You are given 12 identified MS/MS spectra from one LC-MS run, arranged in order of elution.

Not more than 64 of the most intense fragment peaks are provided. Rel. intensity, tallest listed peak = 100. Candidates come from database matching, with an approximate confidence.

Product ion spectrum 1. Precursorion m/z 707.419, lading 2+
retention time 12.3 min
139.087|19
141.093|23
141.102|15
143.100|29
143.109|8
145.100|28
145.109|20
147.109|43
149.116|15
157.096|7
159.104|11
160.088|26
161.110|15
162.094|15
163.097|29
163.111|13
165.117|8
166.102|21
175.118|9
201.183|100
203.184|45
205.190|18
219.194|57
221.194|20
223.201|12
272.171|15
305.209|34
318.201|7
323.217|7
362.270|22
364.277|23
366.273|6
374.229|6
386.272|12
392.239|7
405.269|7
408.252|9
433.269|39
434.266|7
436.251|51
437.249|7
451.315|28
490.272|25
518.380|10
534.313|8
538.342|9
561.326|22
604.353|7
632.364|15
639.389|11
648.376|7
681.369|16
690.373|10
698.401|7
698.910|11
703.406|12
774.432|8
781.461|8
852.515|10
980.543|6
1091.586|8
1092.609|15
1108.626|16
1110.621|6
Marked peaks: intact tag at 305.209 | a1 at 405.269 | b1 at 433.269 | y1 at 451.315 | y2 at 538.342 | b2 at 561.326 | b3 at 632.364 | y3 at 639.389 | precursor-17^2+ at 698.401 | b4 at 703.406 | b5 at 774.432 | y5 at 781.461 | y6 at 852.515 | y7 at 980.543
Top hit: [+304.2054]-QQAAATSK[+304.2054] selected as M+1
P(correct): 99%
Explained intensity: 19%

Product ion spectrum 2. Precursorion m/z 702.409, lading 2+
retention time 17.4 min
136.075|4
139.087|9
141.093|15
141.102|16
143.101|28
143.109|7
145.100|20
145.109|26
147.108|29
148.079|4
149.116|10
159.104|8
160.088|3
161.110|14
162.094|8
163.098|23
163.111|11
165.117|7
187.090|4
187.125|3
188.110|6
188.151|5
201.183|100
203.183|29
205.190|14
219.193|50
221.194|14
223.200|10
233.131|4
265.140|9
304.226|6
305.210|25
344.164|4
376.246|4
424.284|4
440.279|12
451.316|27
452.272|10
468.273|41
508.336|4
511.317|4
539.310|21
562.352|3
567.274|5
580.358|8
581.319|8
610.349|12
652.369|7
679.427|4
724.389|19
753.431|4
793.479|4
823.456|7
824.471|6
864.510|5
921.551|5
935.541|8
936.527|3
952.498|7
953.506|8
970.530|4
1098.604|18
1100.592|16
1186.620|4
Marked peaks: immonium Y at 136.075 | intact tag at 305.210 | a1 at 440.279 | y1 at 451.316 | b1 at 468.273 | a2 at 511.317 | b2 at 539.310 | y2-18 at 562.352 | y2 at 580.358 | b3 at 610.349 | y3 at 679.427 | b4 at 724.389 | b5 at 823.456 | y5 at 864.510 | y6 at 935.541 | b6 at 952.498 | b6 13C at 953.506
Top hit: [+304.2054]-YAANVEK[+304.2054] selected as M+1
P(correct): 99%
Explained intensity: 26%

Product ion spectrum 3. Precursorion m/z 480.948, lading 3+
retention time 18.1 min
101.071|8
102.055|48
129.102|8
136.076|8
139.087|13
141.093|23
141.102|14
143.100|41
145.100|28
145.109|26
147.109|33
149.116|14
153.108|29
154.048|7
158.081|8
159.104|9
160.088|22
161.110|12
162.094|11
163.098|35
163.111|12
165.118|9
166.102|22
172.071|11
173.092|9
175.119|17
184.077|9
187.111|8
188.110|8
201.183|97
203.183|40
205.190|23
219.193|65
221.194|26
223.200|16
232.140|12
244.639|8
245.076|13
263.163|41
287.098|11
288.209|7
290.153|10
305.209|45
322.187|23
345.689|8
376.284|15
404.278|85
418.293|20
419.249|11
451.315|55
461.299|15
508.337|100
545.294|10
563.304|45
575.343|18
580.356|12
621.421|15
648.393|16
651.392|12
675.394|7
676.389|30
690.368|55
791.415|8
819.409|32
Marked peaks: immonium E at 102.055 | GND internal at 287.098 | intact tag at 305.209 | a1 at 376.284 | b1 at 404.278 | y1 at 451.315 | b2 at 461.299 | y2 at 508.337 | b3 at 575.343 | y3 at 621.421 | b4 at 690.368 | a5 at 791.415 | b5 at 819.409
Top hit: [+304.2054]-VGNDELGK[+304.2054] selected as M+1
P(correct): 99%
Explained intensity: 33%

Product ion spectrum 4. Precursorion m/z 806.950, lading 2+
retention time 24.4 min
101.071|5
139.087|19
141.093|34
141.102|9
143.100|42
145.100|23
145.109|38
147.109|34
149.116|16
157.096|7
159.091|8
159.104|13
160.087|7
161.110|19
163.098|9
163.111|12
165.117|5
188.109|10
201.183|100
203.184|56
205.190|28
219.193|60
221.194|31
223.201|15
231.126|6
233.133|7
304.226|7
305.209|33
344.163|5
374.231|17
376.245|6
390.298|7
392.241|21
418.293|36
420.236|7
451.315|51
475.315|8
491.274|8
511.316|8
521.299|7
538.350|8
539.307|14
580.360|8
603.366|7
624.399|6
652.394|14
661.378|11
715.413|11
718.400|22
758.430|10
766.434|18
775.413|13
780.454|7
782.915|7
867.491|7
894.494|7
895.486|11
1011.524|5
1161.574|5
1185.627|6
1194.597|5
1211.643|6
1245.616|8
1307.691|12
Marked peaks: immonium Q at 101.071 | immonium W at 159.091 | intact tag at 305.209 | a1 at 390.298 | b1 at 418.293 | y1 at 451.315 | b2 at 475.315 | y2 at 580.360 | b3 at 603.366 | b4 at 718.400 | y4 at 894.494 | b7 at 1161.574 | y7 at 1194.597
Top hit: [+304.2054]-IGQDWQEK[+304.2054] selected as M+1
P(correct): 95%
Explained intensity: 19%

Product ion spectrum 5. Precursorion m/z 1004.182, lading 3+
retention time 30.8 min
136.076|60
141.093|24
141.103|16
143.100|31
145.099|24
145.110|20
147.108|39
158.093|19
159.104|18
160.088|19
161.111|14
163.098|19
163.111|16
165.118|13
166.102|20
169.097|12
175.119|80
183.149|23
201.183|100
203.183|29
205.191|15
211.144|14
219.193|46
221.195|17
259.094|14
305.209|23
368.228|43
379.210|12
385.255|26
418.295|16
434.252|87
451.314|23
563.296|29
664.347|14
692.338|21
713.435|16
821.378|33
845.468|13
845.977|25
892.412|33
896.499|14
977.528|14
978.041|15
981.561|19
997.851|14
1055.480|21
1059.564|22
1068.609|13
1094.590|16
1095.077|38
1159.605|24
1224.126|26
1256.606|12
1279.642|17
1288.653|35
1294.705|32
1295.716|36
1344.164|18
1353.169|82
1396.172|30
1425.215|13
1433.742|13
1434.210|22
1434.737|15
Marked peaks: immonium Y at 136.076 | y1-17 at 158.093 | y1 at 175.119 | y3-17 at 368.228 | y3 at 385.255 | b1 at 434.252 | b2 at 563.296 | a3 at 664.347 | b3 at 692.338 | y7 at 713.435 | b4 at 821.378 | y16^2+ at 845.468 | y16^2+ 13C at 845.977 | b5 at 892.412 | y18^2+ at 977.528 | b6 at 1055.480 | y10 at 1068.609 | y20^2+ at 1094.590 | y23-17^2+ at 1279.642 | y12 at 1294.705 | y12 13C at 1295.716
Top hit: [+304.2054]-EEEEAYYTPAARPENQLGTGIPLR selected as M+2
P(correct): 99%
Explained intensity: 39%

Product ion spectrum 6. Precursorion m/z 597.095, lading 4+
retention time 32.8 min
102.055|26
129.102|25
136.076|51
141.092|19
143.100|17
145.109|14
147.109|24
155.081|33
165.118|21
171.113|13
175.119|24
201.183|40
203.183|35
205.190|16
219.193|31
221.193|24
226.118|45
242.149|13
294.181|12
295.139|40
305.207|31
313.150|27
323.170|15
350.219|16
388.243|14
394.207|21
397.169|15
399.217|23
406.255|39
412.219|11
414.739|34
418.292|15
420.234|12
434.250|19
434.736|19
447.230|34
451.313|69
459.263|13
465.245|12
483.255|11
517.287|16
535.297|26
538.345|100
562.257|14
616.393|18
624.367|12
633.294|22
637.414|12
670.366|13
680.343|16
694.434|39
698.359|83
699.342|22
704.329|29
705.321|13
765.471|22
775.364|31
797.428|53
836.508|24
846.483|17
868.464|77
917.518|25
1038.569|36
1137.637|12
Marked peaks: immonium E at 102.055 | immonium Y at 136.076 | PG internal at 155.081 | VA internal at 171.113 | PGA internal at 226.118 | ALG internal at 242.149 | intact tag at 305.207 | PGAS internal at 313.150 | a1 at 406.255 | PGASV internal at 412.219 | b1 at 434.250 | y1 at 451.313 | PGASVA internal at 483.255 | b2-18 at 517.287 | b2 at 535.297 | y2 at 538.345 | y11^2+ at 624.367 | y3 at 637.414 | a3 at 670.366 | b3-18 at 680.343 | y4 at 694.434 | b3 at 698.359 | y5 at 765.471 | b4 at 797.428 | y6 at 836.508 | b5 at 868.464 | b7 at 1038.569 | b8 at 1137.637
Top hit: [+304.2054]-ETYVALGVPGASVAAGVSK[+304.2054] selected as M+1
P(correct): 99%
Explained intensity: 54%

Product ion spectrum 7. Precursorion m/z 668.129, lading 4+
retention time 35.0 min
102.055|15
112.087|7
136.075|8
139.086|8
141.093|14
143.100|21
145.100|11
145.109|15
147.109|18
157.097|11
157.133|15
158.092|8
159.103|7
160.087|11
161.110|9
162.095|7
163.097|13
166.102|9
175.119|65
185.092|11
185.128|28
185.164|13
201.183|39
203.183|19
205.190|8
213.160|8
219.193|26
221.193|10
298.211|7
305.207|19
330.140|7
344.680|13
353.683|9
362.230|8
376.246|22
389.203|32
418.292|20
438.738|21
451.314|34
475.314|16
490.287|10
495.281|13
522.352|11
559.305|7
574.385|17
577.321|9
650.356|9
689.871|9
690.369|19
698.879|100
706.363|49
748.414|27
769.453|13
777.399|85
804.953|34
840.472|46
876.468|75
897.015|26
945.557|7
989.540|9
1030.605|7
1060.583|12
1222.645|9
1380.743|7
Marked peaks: immonium E at 102.055 | immonium R-17 at 112.087 | PS-28 internal at 157.097 | IA-28 internal at 157.133 | y1-17 at 158.092 | y1 at 175.119 | PS internal at 185.092 | IA internal at 185.128 | VI-28 internal at 185.164 | VI internal at 213.160 | IAI internal at 298.211 | y3-17 at 330.140 | b1 at 376.246 | b3 at 490.287 | b4-18 at 559.305 | b4 at 577.321 | y12^2+ at 650.356 | y13-18^2+ at 689.871 | y13-17^2+ at 690.369 | y13^2+ at 698.879 | b5 at 706.363 | y14^2+ at 748.414 | y7 at 769.453 | b6 at 777.399 | y15^2+ at 804.953 | y16^2+ at 840.472 | b7 at 876.468 | y17^2+ at 897.015 | b8 at 989.540 | b9 at 1060.583
Top hit: [+304.2054]-AGGSEAVIAIVPSASREPVLIGDR selected as M+1
P(correct): 99%
Explained intensity: 61%

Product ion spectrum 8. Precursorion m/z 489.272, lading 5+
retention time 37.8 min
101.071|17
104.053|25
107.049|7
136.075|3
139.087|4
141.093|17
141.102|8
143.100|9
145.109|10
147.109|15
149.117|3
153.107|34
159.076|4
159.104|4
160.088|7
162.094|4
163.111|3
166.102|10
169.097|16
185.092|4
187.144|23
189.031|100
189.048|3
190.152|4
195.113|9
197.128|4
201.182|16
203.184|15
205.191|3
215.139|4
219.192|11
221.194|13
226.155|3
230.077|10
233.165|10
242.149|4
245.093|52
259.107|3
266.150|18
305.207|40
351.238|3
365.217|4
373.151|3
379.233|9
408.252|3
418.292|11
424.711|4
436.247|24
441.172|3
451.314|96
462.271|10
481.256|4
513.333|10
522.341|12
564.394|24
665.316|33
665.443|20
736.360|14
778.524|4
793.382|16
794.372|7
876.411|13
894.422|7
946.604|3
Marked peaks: immonium Q at 101.071 | immonium M at 104.053 | GGD internal at 230.077 | PPA internal at 266.150 | intact tag at 305.207 | PPAL internal at 379.233 | a1 at 408.252 | b1 at 436.247 | y1 at 451.314 | y7-18^2+ at 513.333 | y7^2+ at 522.341 | y2 at 564.394 | b4 at 665.316 | y3 at 665.443 | b5 at 736.360 | y4 at 778.524 | b6 at 793.382 | b7-18 at 876.411 | b7 at 894.422 | y6 at 946.604
Top hit: [+304.2054]-MGGDAGTLQFDPPALTIK[+304.2054] selected as M+2
P(correct): 95%
Explained intensity: 45%

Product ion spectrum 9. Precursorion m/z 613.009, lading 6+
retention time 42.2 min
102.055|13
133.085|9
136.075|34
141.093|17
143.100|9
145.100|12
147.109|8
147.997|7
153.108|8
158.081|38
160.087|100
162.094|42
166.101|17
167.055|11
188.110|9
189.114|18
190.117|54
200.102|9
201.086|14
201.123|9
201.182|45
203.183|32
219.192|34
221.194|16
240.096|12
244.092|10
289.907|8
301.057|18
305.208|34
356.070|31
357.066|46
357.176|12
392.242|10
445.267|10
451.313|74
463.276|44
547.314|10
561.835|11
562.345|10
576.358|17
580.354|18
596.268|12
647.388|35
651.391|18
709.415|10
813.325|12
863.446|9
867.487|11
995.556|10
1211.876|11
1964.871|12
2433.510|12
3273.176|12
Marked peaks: immonium E at 102.055 | immonium Y at 136.075 | intact tag at 305.208 | b1 at 392.242 | b2-18 at 445.267 | y1 at 451.313 | b2 at 463.276 | y7-18^2+ at 547.314 | b8^2+ at 561.835 | y2-18 at 562.345 | b3 at 576.358 | y2 at 580.354 | b4 at 647.388 | y3 at 651.391 | b11^2+ at 709.415 | b6 at 867.487
Top hit: [+304.2054]-SAIAYGVRPVVGTTGLSAAQLQDLAEFAEK[+304.2054] selected as M+2
P(correct): 85%
Explained intensity: 33%

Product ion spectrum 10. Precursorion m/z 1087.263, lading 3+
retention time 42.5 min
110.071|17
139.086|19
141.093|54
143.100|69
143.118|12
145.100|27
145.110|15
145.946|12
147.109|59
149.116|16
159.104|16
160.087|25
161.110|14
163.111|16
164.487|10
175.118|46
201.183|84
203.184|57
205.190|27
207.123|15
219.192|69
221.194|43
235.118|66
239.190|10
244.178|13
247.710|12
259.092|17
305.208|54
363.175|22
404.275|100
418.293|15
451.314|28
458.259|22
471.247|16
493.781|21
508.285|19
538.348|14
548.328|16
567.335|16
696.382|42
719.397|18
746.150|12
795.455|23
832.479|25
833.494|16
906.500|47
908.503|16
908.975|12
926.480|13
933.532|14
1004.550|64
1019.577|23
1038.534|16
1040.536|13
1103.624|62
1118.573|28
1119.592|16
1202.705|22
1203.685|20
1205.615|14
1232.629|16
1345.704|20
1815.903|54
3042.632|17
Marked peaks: y1 at 175.118 | b1 at 404.275 | y4 at 508.285 | b2 at 567.335 | b3 at 696.382 | b4 at 795.455 | y8 at 906.500 | b10^2+ at 908.503 | b5 at 926.480 | y10 at 1118.573 | y11 at 1232.629 | y12 at 1345.704
Top hit: [+304.2054]-VYEVMSK[+304.2054]PC[+57.0215]IVINPDLGVEYVAR
P(correct): 99%
Explained intensity: 21%

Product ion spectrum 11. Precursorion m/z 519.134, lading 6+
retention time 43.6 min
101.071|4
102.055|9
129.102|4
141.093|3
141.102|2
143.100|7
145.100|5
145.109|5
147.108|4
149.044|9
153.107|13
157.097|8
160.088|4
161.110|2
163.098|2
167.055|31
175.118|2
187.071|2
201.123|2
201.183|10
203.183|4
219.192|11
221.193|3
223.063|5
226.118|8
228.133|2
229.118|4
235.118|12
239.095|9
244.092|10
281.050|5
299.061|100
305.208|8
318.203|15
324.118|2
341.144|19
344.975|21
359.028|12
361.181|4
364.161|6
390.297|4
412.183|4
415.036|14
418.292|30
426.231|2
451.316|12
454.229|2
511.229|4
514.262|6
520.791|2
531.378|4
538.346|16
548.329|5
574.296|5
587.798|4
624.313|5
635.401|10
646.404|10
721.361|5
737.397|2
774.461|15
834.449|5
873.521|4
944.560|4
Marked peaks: immonium Q at 101.071 | immonium E at 102.055 | AGV internal at 228.133 | DAG internal at 244.092 | intact tag at 305.208 | y3^2+ at 318.203 | PQD internal at 341.144 | PHE internal at 364.161 | a1 at 390.297 | b1 at 418.292 | y1 at 451.316 | PQDI internal at 454.229 | PHEF internal at 511.229 | b2 at 531.378 | y2 at 538.346 | PLPHE internal at 574.296 | PHEFI internal at 624.313 | y3 at 635.401 | b3 at 646.404 | PLPHEF internal at 721.361 | PHEFIL internal at 737.397 | b5 at 774.461 | b6 at 873.521 | b7 at 944.560
Top hit: [+304.2054]-LLDAGVAPQDIPLPHEFILEPSK[+304.2054] selected as M+2
P(correct): 90%
Explained intensity: 37%

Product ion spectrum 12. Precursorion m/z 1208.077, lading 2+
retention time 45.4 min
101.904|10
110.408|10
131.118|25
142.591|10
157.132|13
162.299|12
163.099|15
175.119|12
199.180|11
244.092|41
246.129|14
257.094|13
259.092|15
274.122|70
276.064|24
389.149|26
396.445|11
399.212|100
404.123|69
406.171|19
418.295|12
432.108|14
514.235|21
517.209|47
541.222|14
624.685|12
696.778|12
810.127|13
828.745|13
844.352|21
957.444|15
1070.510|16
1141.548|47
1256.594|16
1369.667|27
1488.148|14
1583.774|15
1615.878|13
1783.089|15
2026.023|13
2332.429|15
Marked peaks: y1 at 175.119 | DQ internal at 244.092 | a2 at 246.129 | b2 at 274.122 | C[+57.0215]D internal at 276.064 | b3 at 389.149 | y3 at 399.212 | C[+57.0215]DQ internal at 404.123 | y4 at 514.235 | b4 at 517.209 | y7 at 844.352 | y8 at 957.444 | y9 at 1070.510 | y10 at 1141.548 | y11 at 1256.594 | y12 at 1369.667 | y14 at 1583.774
Top hit: IC[+57.0215]DQISDTILDALLSQDDHSR
P(correct): 99%
Explained intensity: 64%

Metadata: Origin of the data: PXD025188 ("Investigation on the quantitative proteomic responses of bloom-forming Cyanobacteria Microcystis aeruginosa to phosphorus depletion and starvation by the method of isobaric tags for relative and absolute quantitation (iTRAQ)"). The sample under study is from Microcystis aeruginosa. The study asks how phosphorus limitation changes the proteome of the bloom-forming cyanobacterium Microcystis aeruginosa FACHB-905 and its microcystin production. Cultures were grown for 7 days at 5.4, 0.054 or 0 mg/L phosphorus, and biological replicates were combined in one 8-plex iTRAQ experiment. The runs are the 15 SCX fractions of that single labelled mixture. Recorded for this sample: strain: FACHB-905; material: cells; medium: BG-11 with varied phosphorus; time: 7 days; mixed conditions: phosphorus 5.4 mg/L (2 replicates), 0.054 mg/L (3 replicates), 0 mg/L (3 replicates); fraction: SCX fraction 8. Protease for the digest: trypsin. Instrument: Q Exactive HF, HCD.